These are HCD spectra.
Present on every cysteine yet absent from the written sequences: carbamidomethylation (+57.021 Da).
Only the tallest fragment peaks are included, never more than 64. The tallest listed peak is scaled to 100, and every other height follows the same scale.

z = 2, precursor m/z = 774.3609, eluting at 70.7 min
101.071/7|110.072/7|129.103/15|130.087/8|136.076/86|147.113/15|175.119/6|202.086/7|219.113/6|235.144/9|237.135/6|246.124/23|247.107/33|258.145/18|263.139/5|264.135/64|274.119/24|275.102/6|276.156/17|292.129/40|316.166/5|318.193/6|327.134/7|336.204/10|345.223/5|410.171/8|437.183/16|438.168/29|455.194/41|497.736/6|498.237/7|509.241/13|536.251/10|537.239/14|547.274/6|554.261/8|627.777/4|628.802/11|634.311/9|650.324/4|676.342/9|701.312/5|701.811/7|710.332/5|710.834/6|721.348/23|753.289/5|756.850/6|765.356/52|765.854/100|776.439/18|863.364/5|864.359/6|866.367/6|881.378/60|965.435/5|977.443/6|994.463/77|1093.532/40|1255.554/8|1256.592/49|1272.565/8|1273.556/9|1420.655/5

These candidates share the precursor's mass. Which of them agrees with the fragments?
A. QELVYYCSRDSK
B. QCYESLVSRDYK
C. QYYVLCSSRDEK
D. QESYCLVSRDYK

C
Matched ions (b and y): 3 for A, 3 for B, 16 for C and 3 for D.

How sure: secure, 99%
Peak identities:
* 147.113 = y1
* 276.156 = y2
* 634.311 = y5
* 721.348 = y6
* 881.378 = y7
* 994.463 = y8
* 497.736 = y8^2+
* 1093.532 = y9
* 1256.592 = y10
* 628.802 = y10^2+
* 710.332 = y11^2+
* 292.129 = b2
* 455.194 = b3
* 554.261 = b4
* 1272.565 = b10
* 701.312 = b11^2+
* 129.103 = y1-H2O
* 130.087 = y1-NH3
* 258.145 = y2-H2O
* 863.364 = y7-H2O
* 864.359 = y7-NH3
* 977.443 = y8-NH3
* 274.119 = b2-H2O
* 275.102 = b2-NH3
* 437.183 = b3-H2O
* 438.168 = b3-NH3
* 536.251 = b4-H2O
* 537.239 = b4-NH3
* 650.324 = b5-NH3
* 1255.554 = b10-NH3
* 627.777 = b10-H2O^2+
* 101.071 = a1
* 264.135 = a2
* 765.356 = precursor-H2O^2+
* 765.854 = precursor-NH3^2+
* 235.144 = YV-CO internal
* 263.139 = YV internal
* 327.134 = YY internal
* 136.076 = imm(Y)
* 498.237 = y8^2+ M+1
* 701.811 = b11^2+ M+1
* 710.834 = y11^2+ M+1